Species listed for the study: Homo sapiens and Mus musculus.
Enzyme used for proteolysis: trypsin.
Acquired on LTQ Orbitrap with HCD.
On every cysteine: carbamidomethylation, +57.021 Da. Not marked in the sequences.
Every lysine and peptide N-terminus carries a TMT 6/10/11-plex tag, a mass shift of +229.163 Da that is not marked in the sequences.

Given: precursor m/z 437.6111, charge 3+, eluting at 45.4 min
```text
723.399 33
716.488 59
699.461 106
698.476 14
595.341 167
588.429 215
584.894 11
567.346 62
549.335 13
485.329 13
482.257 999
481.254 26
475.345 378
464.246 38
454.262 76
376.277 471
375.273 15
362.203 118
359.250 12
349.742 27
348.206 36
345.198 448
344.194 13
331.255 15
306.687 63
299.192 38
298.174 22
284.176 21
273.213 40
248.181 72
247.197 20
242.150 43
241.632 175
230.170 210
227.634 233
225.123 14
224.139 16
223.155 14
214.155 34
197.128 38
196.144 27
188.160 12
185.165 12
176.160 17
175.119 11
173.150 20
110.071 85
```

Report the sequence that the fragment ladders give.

The neutral mass calculated from the precursor m/z 437.6111 and charge 3+ is 1309.811 Da.

y series (read from the C-terminus; start 19.018, water plus a proton):
y1 376.277: +357.259 = K(+229.16)
y2 475.345: +99.068 = V
y3 588.429: +113.084 = L/I
y4 716.488: +128.059 = Q
From: last y ion; to: whole peptide (MH+); difference: 594.33 = a gap of unknown composition

In the b series, reading runs from the N-terminus and begins at a proton (1.007):
b1 345.198: +344.191 = perhaps D, after taking off the terminal +229.16
b2 482.257: +137.059 = H
b3 595.341: +113.084 = L/I
b4 723.399: +128.058 = Q
Last b ion to whole peptide (MH+, less water): 569.41 = a gap of unknown composition

Combined: [344.191 Da]HLQLVK. These steps give only the mass of each gap. Mass does not tell L from I, so L stands for either.

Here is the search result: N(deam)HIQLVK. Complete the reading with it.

344.191 = (tmt)-N(deam) (calculated 344.190)
Total: 1309.812 Da calculated, 1309.811 Da from the precursor.

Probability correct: 0.99
Assignments: 110.071: imm(H); 214.155: IQ-CO internal; 230.170: tag ion; 241.632: b2++; 242.150: IQ internal; 298.174: b3++; 345.198: b1; 359.250: y1-NH3; 362.203: b4++; 376.277: y1; 454.262: a2; 464.246: b2-H2O; 475.345: y2; 482.257: b2; 567.346: a3; 588.429: y3; 595.341: b3; 698.476: y4-H2O; 699.461: y4-NH3; 716.488: y4; 723.399: b4